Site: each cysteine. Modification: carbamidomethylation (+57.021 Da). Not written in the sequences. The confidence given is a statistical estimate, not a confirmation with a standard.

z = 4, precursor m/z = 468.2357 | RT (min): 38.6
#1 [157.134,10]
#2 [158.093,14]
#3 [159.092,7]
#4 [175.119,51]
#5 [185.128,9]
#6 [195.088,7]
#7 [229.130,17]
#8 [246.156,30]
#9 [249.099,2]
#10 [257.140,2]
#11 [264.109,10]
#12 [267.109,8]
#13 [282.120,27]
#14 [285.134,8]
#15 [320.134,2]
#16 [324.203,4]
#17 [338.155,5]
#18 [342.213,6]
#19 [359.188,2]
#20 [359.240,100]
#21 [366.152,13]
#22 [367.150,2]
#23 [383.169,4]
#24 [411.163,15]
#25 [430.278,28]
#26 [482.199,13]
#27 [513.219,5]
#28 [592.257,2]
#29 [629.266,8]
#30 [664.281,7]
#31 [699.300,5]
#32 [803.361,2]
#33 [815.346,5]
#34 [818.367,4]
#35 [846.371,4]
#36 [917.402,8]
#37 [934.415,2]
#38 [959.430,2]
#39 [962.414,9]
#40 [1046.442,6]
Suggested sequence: SGHEAFWFHGGNLALAR
Probability correct: 99%
PTMs: none | Chemical formula: C86H120N26O22 | Mass error: +3.5 ppm | Bonds covered: 11 of 16 | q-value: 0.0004 | Organism: Sordaria macrospora
Fragment ions: 157.134 internal LA-CO; 158.093 y1-NH3; 159.092 W immonium; 175.119 y1; 185.128 internal LA; 195.088 internal GH; 229.130 y2-NH3; 246.156 y2; 249.099 internal HE-H2O; 257.140 internal FH-CO; 264.109 b3-H2O; 267.109 internal HE; 282.120 b3; 285.134 internal FH; 342.213 y3-NH3; 359.240 y3; 366.152 internal HGGN; 383.169 a4; 411.163 b4; 430.278 y4; 482.199 b5; 629.266 b6; 664.281 b12²⁺; 815.346 b7; 934.415 a8; 962.414 b8

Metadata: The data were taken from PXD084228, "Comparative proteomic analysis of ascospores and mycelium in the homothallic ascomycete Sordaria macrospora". Derived from Sordaria macrospora. Sample conditions: genotype: wild type; medium: SWG medium. The sample was digested using trypsin. Instrument: Q Exactive HF (fragmentation by HCD).